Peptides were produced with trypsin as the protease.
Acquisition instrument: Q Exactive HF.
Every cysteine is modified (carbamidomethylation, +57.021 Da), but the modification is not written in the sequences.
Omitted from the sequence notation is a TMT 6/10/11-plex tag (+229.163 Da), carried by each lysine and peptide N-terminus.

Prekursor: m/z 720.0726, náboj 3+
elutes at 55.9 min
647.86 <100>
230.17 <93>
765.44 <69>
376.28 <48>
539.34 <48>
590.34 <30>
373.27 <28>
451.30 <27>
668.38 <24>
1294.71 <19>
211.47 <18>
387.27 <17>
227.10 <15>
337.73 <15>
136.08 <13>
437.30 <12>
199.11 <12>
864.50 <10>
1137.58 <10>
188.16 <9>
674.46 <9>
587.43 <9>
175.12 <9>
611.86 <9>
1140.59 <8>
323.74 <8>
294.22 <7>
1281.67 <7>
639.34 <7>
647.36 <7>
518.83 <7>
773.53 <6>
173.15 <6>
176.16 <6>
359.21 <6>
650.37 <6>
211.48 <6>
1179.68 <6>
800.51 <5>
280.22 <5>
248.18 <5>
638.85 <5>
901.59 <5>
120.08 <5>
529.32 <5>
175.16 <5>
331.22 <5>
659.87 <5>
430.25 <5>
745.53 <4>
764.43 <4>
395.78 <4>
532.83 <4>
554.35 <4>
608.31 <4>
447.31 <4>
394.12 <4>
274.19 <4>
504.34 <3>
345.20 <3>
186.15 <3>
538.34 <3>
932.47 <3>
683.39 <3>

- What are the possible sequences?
  KSVQYDDVPEYK
Estimated confidence: very strong

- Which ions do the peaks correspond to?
  Y immonium = 136.08; internal-PE-28 = 199.11; internal-PE = 227.10; cleaved tag = 230.17; b1(2+) = 294.22; b2(2+) = 337.73; y1 = 376.28; b3(2+) = 387.27; internal-YDD = 394.12; b4(2+) = 451.30; b5(2+) = 532.83; y2 = 539.34; b1 = 587.43; b6(2+) = 590.34; b7-18(2+) = 638.85; b7-17(2+) = 639.34; b7(2+) = 647.86; y3-18 = 650.37; y3 = 668.38; b2 = 674.46; a3 = 745.53; y4 = 765.44; b3 = 773.53; y5 = 864.50; b4 = 901.59; b6 = 1179.68; b7 = 1294.71

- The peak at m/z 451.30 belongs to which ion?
  The peak at m/z 451.30 is assigned to b4(2+), which represents the first 4 residues (KSVQ), charge 2+.

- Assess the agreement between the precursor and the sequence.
  The calculated m/z comes out at 720.0715, for an error of +1.6 ppm.

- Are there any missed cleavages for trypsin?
  The count is 1, after K1.

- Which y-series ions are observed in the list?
  y1, y2, y3, y4 and y5.